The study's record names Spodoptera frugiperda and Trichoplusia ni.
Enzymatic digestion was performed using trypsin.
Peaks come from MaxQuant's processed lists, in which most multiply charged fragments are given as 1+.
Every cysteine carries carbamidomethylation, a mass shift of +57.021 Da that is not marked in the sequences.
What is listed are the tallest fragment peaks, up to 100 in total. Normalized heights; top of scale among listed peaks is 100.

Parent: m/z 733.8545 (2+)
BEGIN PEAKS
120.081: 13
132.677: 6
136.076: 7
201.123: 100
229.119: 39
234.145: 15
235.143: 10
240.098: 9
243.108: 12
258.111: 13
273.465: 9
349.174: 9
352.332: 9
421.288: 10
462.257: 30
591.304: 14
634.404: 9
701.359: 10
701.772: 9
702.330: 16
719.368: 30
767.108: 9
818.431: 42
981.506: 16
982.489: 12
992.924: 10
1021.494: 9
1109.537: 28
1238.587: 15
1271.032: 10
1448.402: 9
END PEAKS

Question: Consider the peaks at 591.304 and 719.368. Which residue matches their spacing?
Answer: It works out to 128.064, which fits glutamine (Q) (residue mass 128.059).

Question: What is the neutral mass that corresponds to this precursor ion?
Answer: 1465.694 Da, obtained as 2 × (m/z − 1.00728).

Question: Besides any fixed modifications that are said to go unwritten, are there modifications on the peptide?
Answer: None.

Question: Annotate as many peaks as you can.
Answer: 136.076 [Imm-Y] | 201.123 [a2] | 229.119 [b2] | 234.145 [y2] | 240.098 [int(EQ-H2O)] | 258.111 [int(EQ)] | 349.174 [y3] | 462.257 [y4] | 591.304 [y5] | 701.359 [y6-H2O] | 702.330 [y6-NH3] | 719.368 [y6] | 818.431 [y7] | 981.506 [y8] | 1109.537 [y9] | 1238.587 [y10]

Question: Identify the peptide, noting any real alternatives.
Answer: DLEQYVQELDSK
How sure: 99%
Alternative assignments: none close